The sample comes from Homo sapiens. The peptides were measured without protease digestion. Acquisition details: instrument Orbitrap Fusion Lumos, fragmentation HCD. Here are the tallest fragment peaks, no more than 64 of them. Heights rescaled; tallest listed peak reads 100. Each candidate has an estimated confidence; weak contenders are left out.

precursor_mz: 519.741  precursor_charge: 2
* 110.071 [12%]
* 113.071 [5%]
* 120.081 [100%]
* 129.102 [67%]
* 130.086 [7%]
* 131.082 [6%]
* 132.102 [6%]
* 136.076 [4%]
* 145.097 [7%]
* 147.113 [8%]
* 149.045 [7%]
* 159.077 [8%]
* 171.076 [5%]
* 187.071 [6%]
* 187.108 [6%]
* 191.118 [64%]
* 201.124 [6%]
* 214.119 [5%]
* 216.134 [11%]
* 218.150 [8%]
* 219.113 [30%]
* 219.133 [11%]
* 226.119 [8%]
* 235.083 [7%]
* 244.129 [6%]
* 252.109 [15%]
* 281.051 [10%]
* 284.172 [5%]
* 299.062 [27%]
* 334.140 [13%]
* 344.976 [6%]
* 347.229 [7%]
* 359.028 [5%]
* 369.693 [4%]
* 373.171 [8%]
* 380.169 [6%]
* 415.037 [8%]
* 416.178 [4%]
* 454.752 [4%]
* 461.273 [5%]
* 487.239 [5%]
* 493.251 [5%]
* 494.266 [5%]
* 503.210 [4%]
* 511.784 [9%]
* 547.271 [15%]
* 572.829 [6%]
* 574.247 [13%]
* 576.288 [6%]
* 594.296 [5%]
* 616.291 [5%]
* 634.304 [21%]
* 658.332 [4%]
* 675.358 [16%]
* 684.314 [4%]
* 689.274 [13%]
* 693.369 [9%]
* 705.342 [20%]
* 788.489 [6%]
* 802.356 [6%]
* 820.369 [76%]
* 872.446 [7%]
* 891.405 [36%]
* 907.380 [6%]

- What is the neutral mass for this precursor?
  Neutral mass = 2 × (m/z − 1.00728) = 1037.467 Da.

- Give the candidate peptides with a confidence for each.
  FADASKGDDL
Confidence: 0.99
Other contenders: n/a

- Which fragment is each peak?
  120.081 imm. F | 131.082 int(AS-28) | 132.102 y1 | 159.077 int(AS) | 187.071 int(AD) | 191.118 a2 | 216.134 int(SK) | 219.113 b2 | 334.140 b3 | 416.178 int(KGDD) | 547.271 y5 | 616.291 y6-18 | 634.304 y6 | 705.342 y7 | 802.356 y8-18 | 820.369 y8 | 891.405 y9 | 907.380 b9

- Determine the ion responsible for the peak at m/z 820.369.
  Peak m/z 820.369 -> y8: the last 8 residues (DASKGDDL), charge 1+.

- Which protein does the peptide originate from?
  Eukaryotic translation initiation factor 1 (EIF1, P41567), residues 13 to 22.

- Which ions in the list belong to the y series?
  y1, y5, y6, y7, y8 and y9.

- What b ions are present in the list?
  b2, b3 and b9.